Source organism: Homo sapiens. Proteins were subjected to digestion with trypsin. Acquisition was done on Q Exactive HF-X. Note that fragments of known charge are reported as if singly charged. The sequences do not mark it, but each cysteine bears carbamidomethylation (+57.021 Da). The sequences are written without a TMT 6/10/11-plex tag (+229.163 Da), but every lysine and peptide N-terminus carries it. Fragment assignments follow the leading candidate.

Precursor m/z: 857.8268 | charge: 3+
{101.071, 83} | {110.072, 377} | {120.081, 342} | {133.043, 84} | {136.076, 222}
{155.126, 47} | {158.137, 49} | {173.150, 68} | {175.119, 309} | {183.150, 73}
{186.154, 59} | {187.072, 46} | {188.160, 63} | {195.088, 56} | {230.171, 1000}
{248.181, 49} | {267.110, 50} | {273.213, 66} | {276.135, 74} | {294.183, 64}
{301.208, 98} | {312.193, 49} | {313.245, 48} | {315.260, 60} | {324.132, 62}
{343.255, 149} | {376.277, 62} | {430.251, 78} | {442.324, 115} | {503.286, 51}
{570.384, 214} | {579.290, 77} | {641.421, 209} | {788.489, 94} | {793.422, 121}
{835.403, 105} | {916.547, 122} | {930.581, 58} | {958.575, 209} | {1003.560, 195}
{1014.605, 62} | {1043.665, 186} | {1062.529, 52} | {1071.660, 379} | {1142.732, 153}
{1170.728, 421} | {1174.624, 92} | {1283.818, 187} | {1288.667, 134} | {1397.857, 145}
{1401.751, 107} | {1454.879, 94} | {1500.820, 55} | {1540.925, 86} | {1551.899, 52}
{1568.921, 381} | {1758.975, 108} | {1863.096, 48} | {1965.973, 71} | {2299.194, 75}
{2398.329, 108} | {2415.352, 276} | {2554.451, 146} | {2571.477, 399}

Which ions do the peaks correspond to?
imm. Q at 101.071, imm. F at 120.081, y1 at 175.119, intact tag at 230.171, a1 at 273.213, int PIT-H2O at 294.183, b1 at 301.208, int PIT at 312.193, b2 at 430.251, y4 at 579.290, y6 at 793.422, a5 at 930.581, b5 at 958.575, y8 at 1003.560, y16++ at 1014.605, a6 at 1043.665, b6 at 1071.660, a7 at 1142.732, b7 at 1170.728, y10 at 1174.624, b8 at 1283.818, y11 at 1288.667, b9 at 1397.857, y12 at 1401.751, b10 at 1454.879, y13 at 1500.820, a11 at 1540.925, b11-NH3 at 1551.899, b11 at 1568.921, b14-NH3 at 1863.096, parent at 2571.477

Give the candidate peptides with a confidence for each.
AENGKLVINGNPITIFQER (0.99)

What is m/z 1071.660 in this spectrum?
m/z 1071.660 is b6: the first 6 residues (AENGKL), charge 1+.